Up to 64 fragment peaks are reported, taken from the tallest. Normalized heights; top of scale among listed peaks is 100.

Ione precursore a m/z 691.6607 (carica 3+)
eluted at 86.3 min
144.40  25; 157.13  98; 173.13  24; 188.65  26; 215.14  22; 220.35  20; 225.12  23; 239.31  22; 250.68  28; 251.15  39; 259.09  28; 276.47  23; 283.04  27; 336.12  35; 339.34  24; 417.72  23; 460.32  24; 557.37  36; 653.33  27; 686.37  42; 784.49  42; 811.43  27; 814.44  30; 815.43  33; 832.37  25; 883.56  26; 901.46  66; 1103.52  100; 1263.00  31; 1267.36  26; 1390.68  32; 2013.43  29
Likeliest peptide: ALYDGYSTVSDSGAHNFLR
Confidence: probable, 90%
PTMs: none
Formula: C91H133N25O31
Monoisotopic mass: 2071.9599 Da
Mass error: +0.2 ppm
Cleavages seen: 5 of 18
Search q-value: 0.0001
From protein: Dipeptidyl peptidase 3 (DPP3, A0A671VIP8)
Protein positions: 640-658
Taxon: Sparus aurata
Order not shown by the fragments: A1-Y6, S7-V9, S10-D11, G13-A14, H15-R19
Marked peaks:
  157.13 a2
  336.12 internal-YDG
  686.37 y5
  814.44 y7
  901.46 y8
  1103.52 y10
  1390.68 y13

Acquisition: The sample was sourced from Sparus aurata. Proteolysis: trypsin. Instrument = Q Exactive.